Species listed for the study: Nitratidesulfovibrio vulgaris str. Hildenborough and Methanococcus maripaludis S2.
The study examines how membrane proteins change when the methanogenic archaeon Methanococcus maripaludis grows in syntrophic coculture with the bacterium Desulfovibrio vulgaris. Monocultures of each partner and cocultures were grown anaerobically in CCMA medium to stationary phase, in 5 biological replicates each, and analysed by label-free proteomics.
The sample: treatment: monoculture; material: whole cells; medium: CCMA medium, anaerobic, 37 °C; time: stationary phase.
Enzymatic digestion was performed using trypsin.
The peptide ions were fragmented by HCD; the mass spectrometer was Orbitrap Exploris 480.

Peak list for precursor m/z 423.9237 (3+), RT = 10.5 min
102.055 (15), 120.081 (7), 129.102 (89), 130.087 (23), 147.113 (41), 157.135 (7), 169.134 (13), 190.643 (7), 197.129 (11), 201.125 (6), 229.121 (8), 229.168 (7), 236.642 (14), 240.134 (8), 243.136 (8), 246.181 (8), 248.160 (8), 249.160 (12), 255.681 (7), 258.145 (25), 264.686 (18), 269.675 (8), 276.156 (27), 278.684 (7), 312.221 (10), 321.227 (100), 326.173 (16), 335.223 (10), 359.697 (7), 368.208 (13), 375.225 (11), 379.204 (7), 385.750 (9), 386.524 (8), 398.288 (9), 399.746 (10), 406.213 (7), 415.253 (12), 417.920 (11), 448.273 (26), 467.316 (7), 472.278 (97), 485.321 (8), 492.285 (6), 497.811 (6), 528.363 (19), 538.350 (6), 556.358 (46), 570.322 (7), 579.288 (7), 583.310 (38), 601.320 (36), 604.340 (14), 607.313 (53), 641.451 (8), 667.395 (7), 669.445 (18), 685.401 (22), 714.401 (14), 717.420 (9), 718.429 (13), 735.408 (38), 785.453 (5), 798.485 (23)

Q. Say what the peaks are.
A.
147.11,y_1
276.16,y_2
375.23,y_3
472.28,y_4
236.64,y_4(2+)
601.32,y_5
714.40,y_6
398.29,b_3
485.32,b_4
556.36,b_5
278.68,b_5(2+)
669.45,b_6
335.22,b_6(2+)
798.49,b_7
399.75,b_7(2+)
448.27,b_8(2+)
497.81,b_9(2+)
129.10,y_1-H2O
130.09,y_1-NH3
258.15,y_2-H2O
583.31,y_5-H2O
190.64,b_3-H2O(2+)
467.32,b_4-H2O
538.35,b_5-H2O
269.68,b_5-H2O(2+)
528.36,a_5
641.45,a_6
417.92,parent-H2O(3+)
169.13,int(PV-CO)
197.13,int(PV)
201.13,int(LS)
229.12,int(VE)
243.14,int(IE)
326.17,int(EPV)
102.06,Imm-E

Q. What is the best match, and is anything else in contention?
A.
1) RKLSAIEPVEK | 99%

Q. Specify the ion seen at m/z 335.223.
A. The annotation at m/z 335.223 is b_6(2+), which stands for the first 6 residues (RKLSAI), charge 2+.

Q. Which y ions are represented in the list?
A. y1, y2, y3, y4, y5 and y6.

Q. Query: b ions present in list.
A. b3, b4, b5, b6, b7, b8 and b9.